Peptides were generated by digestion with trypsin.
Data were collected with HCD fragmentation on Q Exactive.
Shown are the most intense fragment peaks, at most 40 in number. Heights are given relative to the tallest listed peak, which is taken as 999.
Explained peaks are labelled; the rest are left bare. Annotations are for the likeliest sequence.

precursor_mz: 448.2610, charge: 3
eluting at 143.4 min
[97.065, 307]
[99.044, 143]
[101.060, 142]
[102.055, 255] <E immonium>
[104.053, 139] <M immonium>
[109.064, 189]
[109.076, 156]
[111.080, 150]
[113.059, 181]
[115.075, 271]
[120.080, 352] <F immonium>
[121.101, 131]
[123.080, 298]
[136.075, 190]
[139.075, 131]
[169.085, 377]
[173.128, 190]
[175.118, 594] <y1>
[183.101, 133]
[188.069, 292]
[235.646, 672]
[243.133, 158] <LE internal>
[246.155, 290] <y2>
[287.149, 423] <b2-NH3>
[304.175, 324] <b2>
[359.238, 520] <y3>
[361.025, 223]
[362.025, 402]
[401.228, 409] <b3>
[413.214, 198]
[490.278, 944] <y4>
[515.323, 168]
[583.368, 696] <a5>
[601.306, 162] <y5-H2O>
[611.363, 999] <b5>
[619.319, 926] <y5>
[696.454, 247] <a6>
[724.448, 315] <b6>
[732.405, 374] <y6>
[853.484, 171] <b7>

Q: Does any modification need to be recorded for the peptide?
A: No, nothing to report.

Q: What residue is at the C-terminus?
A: Arginine, R.

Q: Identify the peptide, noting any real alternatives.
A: FRPPLLEMLAR [confident]

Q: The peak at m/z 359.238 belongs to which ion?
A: m/z: 359.238 | Ion: y3 | Description: the last 3 residues (LAR), charge 1+

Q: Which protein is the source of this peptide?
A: WD repeat-containing protein 7 (Wdr7, Q920I9), residues 1003 to 1013.

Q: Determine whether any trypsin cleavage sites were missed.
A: No.

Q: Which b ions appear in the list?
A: b2, b3, b5, b6 and b7.